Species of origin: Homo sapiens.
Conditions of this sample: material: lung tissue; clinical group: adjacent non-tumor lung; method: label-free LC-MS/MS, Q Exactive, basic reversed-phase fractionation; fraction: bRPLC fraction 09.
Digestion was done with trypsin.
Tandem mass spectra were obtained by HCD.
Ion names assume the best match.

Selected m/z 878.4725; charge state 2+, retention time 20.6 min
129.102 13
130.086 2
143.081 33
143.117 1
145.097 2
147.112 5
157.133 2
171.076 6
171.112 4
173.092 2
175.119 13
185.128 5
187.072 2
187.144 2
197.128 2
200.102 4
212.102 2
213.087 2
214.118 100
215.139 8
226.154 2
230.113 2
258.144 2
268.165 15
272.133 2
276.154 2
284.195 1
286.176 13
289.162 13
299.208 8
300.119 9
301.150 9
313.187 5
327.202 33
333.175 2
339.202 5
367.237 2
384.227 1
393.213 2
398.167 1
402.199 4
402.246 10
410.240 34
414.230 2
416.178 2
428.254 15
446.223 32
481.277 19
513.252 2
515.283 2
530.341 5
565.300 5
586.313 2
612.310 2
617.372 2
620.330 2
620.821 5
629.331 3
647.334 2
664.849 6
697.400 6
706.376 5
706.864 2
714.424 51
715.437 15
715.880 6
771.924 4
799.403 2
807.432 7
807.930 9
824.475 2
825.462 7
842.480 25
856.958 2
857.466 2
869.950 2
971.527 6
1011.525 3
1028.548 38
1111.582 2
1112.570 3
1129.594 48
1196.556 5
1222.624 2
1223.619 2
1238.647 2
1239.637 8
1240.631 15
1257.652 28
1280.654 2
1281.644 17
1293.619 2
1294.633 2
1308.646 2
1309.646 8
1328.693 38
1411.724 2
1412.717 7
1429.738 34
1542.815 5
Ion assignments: 175.119 -> y1 +R, 289.162 -> y2 +N, 402.246 -> y3 +I, 530.341 -> y4 +K, 617.372 -> y5 +S, 714.424 -> y6 +P, 842.480 -> y7 +Q, 971.527 -> y8 +E, 1028.548 -> y9 +G, 1129.594 -> y10 +T, 565.300 -> y10++, 1257.652 -> y11 +Q, 629.331 -> y11++, 1328.693 -> y12 +A, 664.849 -> y12++, 1429.738 -> y13 +T, 1542.815 -> y14 +L, 807.432 -> y15++ +A, 143.081 -> b1 +[Carbamyl]-V, 214.118 -> b2 +A, 327.202 -> b3 +L, 428.254 -> b4 +T, 272.133 -> y2-NH3, 697.400 -> y6-NH3, 824.475 -> y7-H2O, 825.462 -> y7-NH3, 1011.525 -> y9-NH3, 1111.582 -> y10-H2O, 1112.570 -> y10-NH3, 1239.637 -> y11-H2O, 1240.631 -> y11-NH3, 620.330 -> y11-H2O++, 620.821 -> y11-NH3++, 1411.724 -> y13-H2O, 1412.717 -> y13-NH3, 706.864 -> y13-NH3++, 410.240 -> b4-H2O, 481.277 -> b5-H2O, 299.208 -> a3, 869.950 -> precursor-NH3++, 145.097 -> internal TA-CO, 157.133 -> internal AL-CO, 173.092 -> internal TA, 185.128 -> internal AL, 187.072 -> internal GE, 187.144 -> internal LT-CO, 197.128 -> internal LT-H2O, 200.102 -> internal AQ, 212.102 -> internal QT-H2O, 215.139 -> internal LT, 230.113 -> internal QT, 268.165 -> internal ALT-H2O, 286.176 -> internal ALT, 301.150 -> internal TAQ, 313.187 -> internal PSK, 402.199 -> internal TAQT, 416.178 -> internal QTGE, 807.930 -> y15++ iso1
Shortlist:
* [Carbamyl]-VALTAQTGEQPSKINR | confident, 99%
Modified residues: carbamylation on the N-terminus
Bond coverage: 15 of 15
Residues the ladder does not order: none